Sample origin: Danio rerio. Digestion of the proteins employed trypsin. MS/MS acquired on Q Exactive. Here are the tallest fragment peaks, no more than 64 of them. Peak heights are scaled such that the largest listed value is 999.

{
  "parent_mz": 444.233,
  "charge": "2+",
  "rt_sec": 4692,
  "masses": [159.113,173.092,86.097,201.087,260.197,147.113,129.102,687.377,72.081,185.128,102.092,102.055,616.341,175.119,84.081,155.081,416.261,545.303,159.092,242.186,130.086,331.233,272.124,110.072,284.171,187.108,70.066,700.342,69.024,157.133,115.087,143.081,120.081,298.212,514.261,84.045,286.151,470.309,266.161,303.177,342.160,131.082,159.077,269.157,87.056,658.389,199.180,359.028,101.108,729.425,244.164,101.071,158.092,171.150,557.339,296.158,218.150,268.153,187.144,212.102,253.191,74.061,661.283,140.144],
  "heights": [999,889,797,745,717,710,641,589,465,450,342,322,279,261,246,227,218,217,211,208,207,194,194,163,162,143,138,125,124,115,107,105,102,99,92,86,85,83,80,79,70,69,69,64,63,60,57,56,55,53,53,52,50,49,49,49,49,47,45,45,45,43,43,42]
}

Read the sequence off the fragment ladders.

Charge 2+ and m/z 444.233 put the neutral mass of the precursor at 886.451 Da.

y ladder (C-terminus first), start = water + proton (19.018):
y1 175.119: +156.101 = R
y2 303.177: +128.058 = Q
y3 416.261: +113.084 = L/I
y4 545.303: +129.042 = E
y5 616.341: +71.038 = A
y6 687.377: +71.036 = A
Whole peptide (MH+) minus the last y ion: 200.08 = a gap that fits A + E (order open)

b ladder, starting at 1.007 for a proton, read from the N-terminus:
b2 201.087: +200.080 = a gap that fits A + E (order open)
b3 272.124: +71.037 = A

That gives <200.080>AAELQR; these steps do not settle the rest. L is written for L/I.

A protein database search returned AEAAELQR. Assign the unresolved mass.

200.080 Da is AE, whose residues add up to 200.080.
The whole peptide comes to 886.451 Da, against 886.451 measured.

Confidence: near certain, 99%
Interpreted peaks: 84.045 immonium E-H2O | 86.097 immonium L/I | 101.071 immonium Q | 102.055 immonium E | 158.092 y1-NH3 | 173.092 a2 | 175.119 y1 | 201.087 b2 | 272.124 b3 | 286.151 y2-NH3 | 303.177 y2 | 416.261 y3 | 545.303 y4 | 616.341 y5 | 687.377 y6
Probably co-isolated: ASATSPVVR (2+), giving 159.077 b2 | 470.309 y4 | 557.339 y5 | 658.389 y6 | 729.425 y7